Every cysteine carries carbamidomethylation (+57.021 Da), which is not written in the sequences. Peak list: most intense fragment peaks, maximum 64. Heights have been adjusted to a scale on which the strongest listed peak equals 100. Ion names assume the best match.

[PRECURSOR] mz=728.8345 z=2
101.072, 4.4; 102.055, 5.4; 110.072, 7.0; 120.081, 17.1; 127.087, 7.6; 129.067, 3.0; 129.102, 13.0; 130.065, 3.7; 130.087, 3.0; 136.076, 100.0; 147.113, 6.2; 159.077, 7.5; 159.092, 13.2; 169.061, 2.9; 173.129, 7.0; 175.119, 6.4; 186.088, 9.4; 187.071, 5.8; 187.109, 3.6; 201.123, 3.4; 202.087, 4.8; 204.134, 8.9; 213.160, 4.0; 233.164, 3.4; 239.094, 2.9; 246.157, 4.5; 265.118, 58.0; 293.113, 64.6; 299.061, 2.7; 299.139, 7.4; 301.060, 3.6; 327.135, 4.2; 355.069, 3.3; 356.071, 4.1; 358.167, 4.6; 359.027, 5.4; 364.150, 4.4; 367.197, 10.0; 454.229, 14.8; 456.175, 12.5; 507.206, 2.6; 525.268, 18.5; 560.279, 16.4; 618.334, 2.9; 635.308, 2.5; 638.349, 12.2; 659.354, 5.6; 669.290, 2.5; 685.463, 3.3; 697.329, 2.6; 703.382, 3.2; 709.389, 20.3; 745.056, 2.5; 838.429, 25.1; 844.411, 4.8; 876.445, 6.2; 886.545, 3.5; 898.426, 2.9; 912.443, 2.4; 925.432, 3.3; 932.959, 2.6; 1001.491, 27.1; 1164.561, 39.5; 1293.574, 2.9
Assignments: [(147.113, "y1"), (204.134, "y2"), (367.197, "y3"), (454.229, "y4"), (525.268, "y5"), (638.349, "y6"), (709.389, "y7"), (838.429, "y8"), (1001.491, "y9"), (1164.561, "y10"), (293.113, "b2"), (456.175, "b3"), (129.102, "y1-H2O"), (130.087, "y1-NH3"), (187.109, "y2-NH3"), (265.118, "a2"), (159.077, "int(AS)"), (299.139, "int(YY-CO)"), (327.135, "int(YY)"), (364.150, "int(YEA)"), (102.055, "imm E"), (136.076, "imm Y")]
Top hit: YEYYEALASYGK
Confidence in the match: 0.99
Formula: C69H93N13O22 | Theoretical neutral mass: 1455.6558 Da | Explained intensity: 69% | Bonds covered: 10 of 11 | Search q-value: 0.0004 | Neutral mass: 1455.654 Da

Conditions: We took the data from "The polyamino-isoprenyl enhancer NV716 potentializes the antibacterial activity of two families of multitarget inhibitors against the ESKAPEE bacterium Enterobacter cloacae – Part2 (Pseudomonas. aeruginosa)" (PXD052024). Species of origin: Pseudomonas aeruginosa BWHPSA046. Sample details: strain: PAO1; material: total cell lysate; extract: streptavidin enrichment of desthiobiotin-clicked proteins. Protease: trypsin. Mass spectrometer used: Q Exactive Plus. The peak lists were processed by MaxQuant, which moves fragments of known charge to their 1+ m/z.